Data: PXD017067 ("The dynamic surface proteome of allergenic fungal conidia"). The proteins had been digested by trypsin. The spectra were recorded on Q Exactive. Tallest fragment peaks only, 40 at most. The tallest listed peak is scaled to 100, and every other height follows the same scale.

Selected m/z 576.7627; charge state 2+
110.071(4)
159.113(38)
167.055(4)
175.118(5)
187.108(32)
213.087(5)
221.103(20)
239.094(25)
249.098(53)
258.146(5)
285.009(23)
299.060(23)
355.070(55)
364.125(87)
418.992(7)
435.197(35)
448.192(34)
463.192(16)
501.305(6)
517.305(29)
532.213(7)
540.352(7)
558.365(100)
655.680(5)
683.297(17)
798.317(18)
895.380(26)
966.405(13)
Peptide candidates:
- SVAPDEEYSR: near certain, 99%
Modified residues: none | Formula: C48H73N13O20 | Monoisotopic mass: 1151.5095 Da | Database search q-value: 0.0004 | Source protein: Glycosyl hydrolase, putative (AFUA_2G00680, Q4WIT8) | Location: 316-325 | Cleavage: one end was not made by the enzyme | Order not shown by the fragments: S1-V2, E6-S9
Annotation: 159.11 [a2], 175.12 [y1], 187.11 [b2], 258.15 [b3], 448.19 [y7²⁺], 683.30 [y5], 798.32 [y6], 895.38 [y7], 966.41 [y8]